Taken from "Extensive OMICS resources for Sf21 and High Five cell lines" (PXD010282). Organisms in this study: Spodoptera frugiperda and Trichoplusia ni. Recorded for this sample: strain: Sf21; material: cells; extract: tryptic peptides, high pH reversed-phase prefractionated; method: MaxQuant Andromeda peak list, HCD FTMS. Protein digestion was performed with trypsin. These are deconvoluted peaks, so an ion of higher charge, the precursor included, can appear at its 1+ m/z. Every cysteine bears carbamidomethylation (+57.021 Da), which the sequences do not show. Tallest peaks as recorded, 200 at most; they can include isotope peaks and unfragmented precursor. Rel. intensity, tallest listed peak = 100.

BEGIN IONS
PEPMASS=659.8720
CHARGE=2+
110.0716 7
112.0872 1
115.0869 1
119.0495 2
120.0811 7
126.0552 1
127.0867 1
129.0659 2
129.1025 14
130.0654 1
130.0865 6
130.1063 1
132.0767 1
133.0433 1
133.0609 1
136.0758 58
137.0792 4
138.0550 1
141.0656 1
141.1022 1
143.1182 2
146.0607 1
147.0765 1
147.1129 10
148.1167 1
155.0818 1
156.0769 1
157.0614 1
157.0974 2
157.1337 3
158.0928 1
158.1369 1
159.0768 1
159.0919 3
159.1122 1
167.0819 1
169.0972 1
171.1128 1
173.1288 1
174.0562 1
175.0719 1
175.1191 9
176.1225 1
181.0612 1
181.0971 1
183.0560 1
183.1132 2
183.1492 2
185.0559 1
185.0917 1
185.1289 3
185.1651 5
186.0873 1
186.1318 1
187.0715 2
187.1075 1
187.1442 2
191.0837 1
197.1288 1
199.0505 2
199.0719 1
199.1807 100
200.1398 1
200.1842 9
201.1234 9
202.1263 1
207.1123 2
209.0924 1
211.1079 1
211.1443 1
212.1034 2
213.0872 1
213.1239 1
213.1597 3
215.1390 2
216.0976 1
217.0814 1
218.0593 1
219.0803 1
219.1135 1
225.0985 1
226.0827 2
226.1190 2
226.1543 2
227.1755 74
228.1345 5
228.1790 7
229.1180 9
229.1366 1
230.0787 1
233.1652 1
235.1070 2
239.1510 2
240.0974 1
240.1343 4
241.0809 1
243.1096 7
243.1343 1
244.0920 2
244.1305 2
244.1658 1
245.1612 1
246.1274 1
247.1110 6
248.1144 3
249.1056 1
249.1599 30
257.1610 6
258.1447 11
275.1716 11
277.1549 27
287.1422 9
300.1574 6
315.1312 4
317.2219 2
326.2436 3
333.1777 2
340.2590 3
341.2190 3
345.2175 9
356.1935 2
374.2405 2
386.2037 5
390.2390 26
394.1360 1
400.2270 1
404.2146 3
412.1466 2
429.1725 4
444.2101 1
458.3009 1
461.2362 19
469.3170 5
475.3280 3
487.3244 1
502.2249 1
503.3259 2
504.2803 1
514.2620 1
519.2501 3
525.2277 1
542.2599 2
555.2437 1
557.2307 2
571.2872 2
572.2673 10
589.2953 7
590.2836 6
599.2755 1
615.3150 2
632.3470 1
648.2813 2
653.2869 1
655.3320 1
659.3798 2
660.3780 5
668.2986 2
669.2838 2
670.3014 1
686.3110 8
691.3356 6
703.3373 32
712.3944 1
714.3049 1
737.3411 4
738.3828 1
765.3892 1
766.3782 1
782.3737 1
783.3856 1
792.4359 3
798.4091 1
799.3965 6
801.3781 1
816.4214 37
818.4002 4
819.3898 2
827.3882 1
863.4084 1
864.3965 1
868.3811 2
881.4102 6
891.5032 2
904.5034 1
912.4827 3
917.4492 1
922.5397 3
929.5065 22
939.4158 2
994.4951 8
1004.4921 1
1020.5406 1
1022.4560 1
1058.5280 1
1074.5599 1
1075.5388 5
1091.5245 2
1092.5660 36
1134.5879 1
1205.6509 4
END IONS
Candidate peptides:
- ILYLLNQGEQK, confident, 99%
Elemental formula: C60H99N15O18 | Calculated mass: 1317.7293 Da | Bonds covered: 10 of 10 | Protein's organism: Spodoptera frugiperda | Measured neutral mass: 1317.729 Da
Explained peaks:
129.1025	y1-H2O
130.0865	y1-NH3
130.1063	y1-H2O 13C
136.0758	Imm-Y
137.0792	Imm-Y 13C
147.1129	y1
148.1167	y1 13C
158.0928	internal-QG-CO
159.0768	internal-GE-CO
186.0873	internal-QG
187.0715	internal-GE
199.1807	a2
200.1398	internal-LN-CO
200.1842	a2 13C
227.1755	b2
228.1345	internal-LN
228.1790	b2 13C
229.1366	internal-LN 13C
243.1096	internal-NQ
249.1599	internal-LY-CO
257.1610	y2-H2O
258.1447	y2-NH3
275.1716	y2
277.1549	internal-LY
315.1312	internal-QGE
341.2190	internal-LLN
356.1935	internal-LNQ
386.2037	y3-H2O
390.2390	b3
404.2146	y3
429.1725	internal-NQGE
444.2101	y4-NH3
461.2362	y4
475.3280	a4
503.3259	b4
504.2803	internal-YLLN
571.2872	y5-H2O
572.2673	y5-NH3
589.2953	y5
686.3110	y6-NH3
703.3373	y6
798.4091	y7-H2O
799.3965	y7-NH3
816.4214	y7
912.4827	y8-NH3
929.5065	y8
1074.5599	y9-H2O
1075.5388	y9-NH3
1092.5660	y9
1205.6509	y10